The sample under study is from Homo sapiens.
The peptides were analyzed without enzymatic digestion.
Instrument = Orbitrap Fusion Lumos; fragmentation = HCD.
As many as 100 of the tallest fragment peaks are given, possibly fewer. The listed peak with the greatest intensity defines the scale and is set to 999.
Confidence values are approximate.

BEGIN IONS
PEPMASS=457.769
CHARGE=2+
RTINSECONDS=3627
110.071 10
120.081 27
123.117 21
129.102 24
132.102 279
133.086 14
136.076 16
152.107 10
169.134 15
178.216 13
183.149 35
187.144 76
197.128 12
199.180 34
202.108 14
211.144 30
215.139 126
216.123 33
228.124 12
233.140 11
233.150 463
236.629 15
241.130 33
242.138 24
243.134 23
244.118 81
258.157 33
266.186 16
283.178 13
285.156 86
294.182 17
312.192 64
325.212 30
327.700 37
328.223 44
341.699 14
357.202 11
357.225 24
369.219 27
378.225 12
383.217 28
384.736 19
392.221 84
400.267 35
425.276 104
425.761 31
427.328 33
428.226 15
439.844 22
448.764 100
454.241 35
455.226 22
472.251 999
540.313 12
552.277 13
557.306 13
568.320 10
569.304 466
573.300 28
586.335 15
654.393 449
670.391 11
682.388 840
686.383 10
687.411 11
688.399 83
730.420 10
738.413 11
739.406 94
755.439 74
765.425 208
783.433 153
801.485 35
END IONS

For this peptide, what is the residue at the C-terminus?
L/I, leucine or isoleucine.

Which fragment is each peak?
{"132.102": "y1", "233.150": "y2", "258.157": "b2", "357.225": "b3", "472.251": "b4", "236.629": "b4++", "569.304": "b5", "285.156": "b5++", "682.388": "b6", "341.699": "b6++", "783.433": "b7", "392.221": "b7++", "215.139": "y2-H2O", "328.223": "y3-H2O", "425.276": "y4-H2O", "241.130": "b2-NH3", "454.241": "b4-H2O", "455.226": "b4-NH3", "552.277": "b5-NH3", "765.425": "b7-H2O", "383.217": "b7-H2O++", "654.393": "a6", "755.439": "a7", "448.764": "prec-H2O++", "183.149": "int PL-CO", "211.144": "int PL", "294.182": "int PLT-H2O", "312.192": "int PLT"}

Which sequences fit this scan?
TRVDPLTL, 0.99

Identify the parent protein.
Caspase recruitment domain-containing protein 10 (CARD10, Q9BWT7), residues 748 to 755.

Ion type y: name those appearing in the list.
y1 and y2.

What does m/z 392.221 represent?
The ion b7++ gives the peak at m/z 392.221; it corresponds to the first 7 residues (TRVDPLT), charge 2+.